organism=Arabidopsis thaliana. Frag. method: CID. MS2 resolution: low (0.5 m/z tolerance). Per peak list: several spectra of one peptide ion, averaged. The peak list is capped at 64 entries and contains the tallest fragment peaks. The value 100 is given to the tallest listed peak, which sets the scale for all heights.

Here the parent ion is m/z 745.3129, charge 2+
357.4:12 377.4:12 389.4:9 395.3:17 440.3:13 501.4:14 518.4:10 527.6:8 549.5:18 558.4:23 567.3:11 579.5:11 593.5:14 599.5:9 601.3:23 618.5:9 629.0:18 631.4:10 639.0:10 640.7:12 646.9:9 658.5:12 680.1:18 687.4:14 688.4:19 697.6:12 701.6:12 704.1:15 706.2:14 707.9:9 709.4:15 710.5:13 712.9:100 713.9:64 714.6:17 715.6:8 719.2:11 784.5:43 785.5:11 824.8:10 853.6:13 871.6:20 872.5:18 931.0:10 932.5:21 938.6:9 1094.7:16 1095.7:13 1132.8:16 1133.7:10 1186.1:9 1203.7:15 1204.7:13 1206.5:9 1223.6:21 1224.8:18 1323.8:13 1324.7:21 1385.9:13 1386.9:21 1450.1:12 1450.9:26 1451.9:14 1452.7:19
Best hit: ATIAN(deam)M(ox)SPEYGATM(ox)
Reliability: firm
Other possibilities: none
PTMs: deamidation on N5, oxidation on M6 and oxidation on M14
Chemical formula: C61H96N14O25S2
Theoretical neutral mass: 1488.6112 Da
Backbone bonds with an ion: 8 of 13
Order taken from the database: A1-A4, N5-M6, G11-A12
Peak labels:
mz,ion
357.4,b4
395.3,y4
558.4,y5
601.3,b6-H2O
687.4,y6
688.4,b7-H2O
784.5,y7
871.6,y8
932.5,b9
1223.6,b12
1324.7,b13